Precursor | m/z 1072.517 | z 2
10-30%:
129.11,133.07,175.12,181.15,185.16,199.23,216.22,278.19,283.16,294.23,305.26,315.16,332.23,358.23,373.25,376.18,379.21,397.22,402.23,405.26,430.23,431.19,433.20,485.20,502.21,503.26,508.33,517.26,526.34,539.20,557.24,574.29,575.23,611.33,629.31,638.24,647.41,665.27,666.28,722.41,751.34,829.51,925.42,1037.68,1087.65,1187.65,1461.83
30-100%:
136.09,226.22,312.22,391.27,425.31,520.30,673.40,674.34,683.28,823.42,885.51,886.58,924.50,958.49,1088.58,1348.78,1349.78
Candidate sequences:
- SGC[+57.0215]TNYLPTLITTSDELMK 0.99
Theoretical neutral mass: 2143.0177 Da; Matched intensity: 35%; Source protein: N-acetylglucosamine-6-phosphate deacetylase (nagA, P0AF19); Species: Escherichia coli; Stretches of unproven order: S1-C3, T4-Y6, P8-L10, S14-D15, M18-K19
Peak identities: 278.19 = y2; 391.27 = y3; 520.30 = y4; 722.41 = y6; 823.42 = y7; 924.50 = y8; 1037.68 = y9; 1348.78 = y12; 1461.83 = y13; 305.26 = b3; 683.28 = b6; 129.11 = y1-H2O; 373.25 = y3-H2O; 502.21 = b5-H2O; 665.27 = b6-H2O; 503.26 = b5-NH3 or y4-NH3; 136.09 = Y immonium; 925.42 = y8 isotope; 1349.78 = y12 isotope

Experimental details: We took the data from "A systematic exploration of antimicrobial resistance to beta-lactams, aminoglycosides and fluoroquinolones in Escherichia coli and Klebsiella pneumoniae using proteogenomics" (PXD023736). The sample was sourced from Escherichia coli. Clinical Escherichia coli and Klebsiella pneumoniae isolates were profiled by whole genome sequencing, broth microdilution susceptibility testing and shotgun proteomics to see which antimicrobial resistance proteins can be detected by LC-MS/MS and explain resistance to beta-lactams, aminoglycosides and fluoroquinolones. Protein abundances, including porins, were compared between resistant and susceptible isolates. The sample: material: cell pellet; medium: Mueller-Hinton II broth; time: overnight culture. Digestion: trypsin. Measured on Orbitrap Fusion Lumos (HCD). Expect fragment mass errors of up to 0.5 m/z.